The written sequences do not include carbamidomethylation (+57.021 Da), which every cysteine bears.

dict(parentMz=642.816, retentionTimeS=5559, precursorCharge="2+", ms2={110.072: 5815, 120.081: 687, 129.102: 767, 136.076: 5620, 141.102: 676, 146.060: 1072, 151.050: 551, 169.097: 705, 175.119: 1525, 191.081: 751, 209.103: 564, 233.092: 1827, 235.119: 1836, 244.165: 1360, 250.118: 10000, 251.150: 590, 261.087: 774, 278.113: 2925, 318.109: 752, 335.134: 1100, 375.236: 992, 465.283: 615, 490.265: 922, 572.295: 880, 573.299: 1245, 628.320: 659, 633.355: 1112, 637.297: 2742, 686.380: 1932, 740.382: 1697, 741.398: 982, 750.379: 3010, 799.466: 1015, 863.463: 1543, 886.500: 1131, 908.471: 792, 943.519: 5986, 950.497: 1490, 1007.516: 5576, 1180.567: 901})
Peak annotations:
y1 +R 175.119
y3 +TV 375.236
y4 +D 490.265
y5 +M[Oxidation] 637.297
y6 +L 750.379
y7 +L 863.463
y8 +S 950.497
y9 +G 1007.516
b2 +NY 278.113
b3 +G 335.134
y5-CH4SO 573.299
y6-CH4SO 686.380
y7-CH4SO 799.466
y8-CH4SO 886.500
y9-CH4SO 943.519
b2-NH3 261.087
b3-NH3 318.109
a2 250.118
imm(Y) 136.076
Peptide candidates: {"NYGSLLM[Oxidation]DTVR": 0.99}
Molecular formula: C54H89N15O19S
Calculated monoisotopic mass: 1283.6180 Da
Intensity explained: 67%
Backbone bonds with an ion: 8 of 10
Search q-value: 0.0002
Neutral mass: 1283.617 Da
Residues whose order the peaks leave open: N1-Y2, T9-V10

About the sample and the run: Biological source: Aedes aegypti aegypti. Eggshells enriched by Dounce homogenization and filtration, extracted in 6 M guanidine HCl, ethanol precipitated, run 1 cm into SDS-PAGE gel, in-gel trypsin/LysC digestion, Q Exactive Plus nanoESI LC-MS/MS. Recorded for this sample: material: eggshell from mature ovarian follicles; extract: 6 M guanidine hydrochloride extraction, gel band; time: 4 days after blood meal. Digestion of the proteins employed trypsin. The data come from Q Exactive Plus.